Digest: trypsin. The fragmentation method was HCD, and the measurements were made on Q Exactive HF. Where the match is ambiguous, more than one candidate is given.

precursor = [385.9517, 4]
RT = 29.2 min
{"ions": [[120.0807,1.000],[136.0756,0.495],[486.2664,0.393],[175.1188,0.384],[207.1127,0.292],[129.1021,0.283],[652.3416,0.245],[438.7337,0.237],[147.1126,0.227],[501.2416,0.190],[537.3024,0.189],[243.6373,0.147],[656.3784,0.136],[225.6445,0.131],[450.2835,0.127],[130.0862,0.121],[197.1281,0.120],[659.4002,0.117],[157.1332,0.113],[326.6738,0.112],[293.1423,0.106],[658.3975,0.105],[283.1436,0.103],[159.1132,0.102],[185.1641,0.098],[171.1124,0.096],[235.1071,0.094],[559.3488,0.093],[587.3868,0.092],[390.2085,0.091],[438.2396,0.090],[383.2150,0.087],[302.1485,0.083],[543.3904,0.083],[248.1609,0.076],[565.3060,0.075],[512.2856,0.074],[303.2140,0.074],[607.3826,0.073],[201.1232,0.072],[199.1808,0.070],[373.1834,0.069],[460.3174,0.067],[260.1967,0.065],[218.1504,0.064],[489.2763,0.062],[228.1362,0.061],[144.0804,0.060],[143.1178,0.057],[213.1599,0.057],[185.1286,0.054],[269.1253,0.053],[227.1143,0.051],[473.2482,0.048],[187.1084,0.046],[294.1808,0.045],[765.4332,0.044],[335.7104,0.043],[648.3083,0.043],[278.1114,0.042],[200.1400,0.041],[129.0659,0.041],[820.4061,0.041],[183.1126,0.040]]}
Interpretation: SREQFQLSDFKR (99%)
Modified residues: none
Error: -1.1 ppm
Bonds covered: 9 of 11
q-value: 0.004
Precursor neutral mass: 1539.778 Da
Peak labels:
ion	m/z
imm(F)	120.0807
y1	175.1188
y3++	225.6445
b2-NH3	227.1143
y2	303.2140
y5++	326.6738
b3	373.1834
y6++	383.2150
y9+++	390.2085
y7-H2O++	438.2396
y7-NH3++	438.7337
y3	450.2835
a4	473.2482
b4	501.2416
y4	565.3060
b5	648.3083
y5	652.3416